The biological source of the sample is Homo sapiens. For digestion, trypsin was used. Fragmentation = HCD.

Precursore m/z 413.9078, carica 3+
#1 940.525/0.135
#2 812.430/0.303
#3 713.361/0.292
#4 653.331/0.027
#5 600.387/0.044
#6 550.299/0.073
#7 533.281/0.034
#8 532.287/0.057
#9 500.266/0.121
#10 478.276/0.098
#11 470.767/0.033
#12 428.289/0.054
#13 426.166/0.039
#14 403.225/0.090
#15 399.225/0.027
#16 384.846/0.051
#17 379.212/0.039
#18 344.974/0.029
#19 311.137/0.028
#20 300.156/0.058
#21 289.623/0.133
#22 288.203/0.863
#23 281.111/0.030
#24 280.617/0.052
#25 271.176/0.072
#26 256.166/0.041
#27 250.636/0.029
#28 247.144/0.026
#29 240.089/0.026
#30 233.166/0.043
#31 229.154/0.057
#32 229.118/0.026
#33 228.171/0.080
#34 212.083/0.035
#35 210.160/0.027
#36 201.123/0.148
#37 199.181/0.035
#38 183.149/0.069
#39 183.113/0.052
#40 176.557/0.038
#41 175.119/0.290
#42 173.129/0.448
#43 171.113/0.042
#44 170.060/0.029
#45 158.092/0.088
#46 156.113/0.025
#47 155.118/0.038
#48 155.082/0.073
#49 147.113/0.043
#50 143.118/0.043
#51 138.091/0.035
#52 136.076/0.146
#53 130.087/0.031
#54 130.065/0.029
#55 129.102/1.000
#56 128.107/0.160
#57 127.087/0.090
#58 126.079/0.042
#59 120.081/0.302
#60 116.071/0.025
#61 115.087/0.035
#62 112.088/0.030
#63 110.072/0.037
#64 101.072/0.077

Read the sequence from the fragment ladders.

Converting the precursor at m/z 413.9078 (3+) to neutral mass gives 1238.702 Da.

Reading the y ions from the C-terminus, with water plus a proton (19.018) as the start:
y1 175.119: +156.101 = R
y2 288.203: +113.084 = L/I
y3 403.225: +115.022 = D
y4 550.299: +147.074 = F
y5 713.361: +163.062 = Y
y6 812.430: +99.069 = V
y7 940.525: +128.095 = K
Subtracting the last y ion from MH+: 299.18 = a stretch that the mass alone does not identify

From a start of one proton (1.007), the b ions read from the N-terminal end:
b2 201.123: +200.116 = maybe L/I + S, or T + V; order not shown
b4 428.289: +227.166 = maybe K + V; order not shown

Joining the ladders at b 201.123 and y 940.525: 99.07 = V

So far the sequence reads (200.116 Da)VKVYFDLR, with masses in place of the unread parts. Mass does not tell L from I, so L stands for either.

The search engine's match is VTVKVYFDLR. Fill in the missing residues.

200.116 = VT (calculated 200.116)
The peptide's calculated mass is 1238.702 Da.

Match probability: 99%
Peak assignments: y1 at 175.119, y2 at 288.203, y3 at 403.225, y4 at 550.299, y5 at 713.361, y6 at 812.430, y7 at 940.525, y7^2 at 470.767, b2 at 201.123, b4 at 428.289, y1-17 at 158.092, y2-17 at 271.176, y4-18 at 532.287, b2-18 at 183.113, a2 at 173.129, internal VK at 228.171, internal DL at 229.118, internal YF at 311.137, internal YFD at 426.166, imm. R-17 at 112.088, imm. F at 120.081, imm. Y at 136.076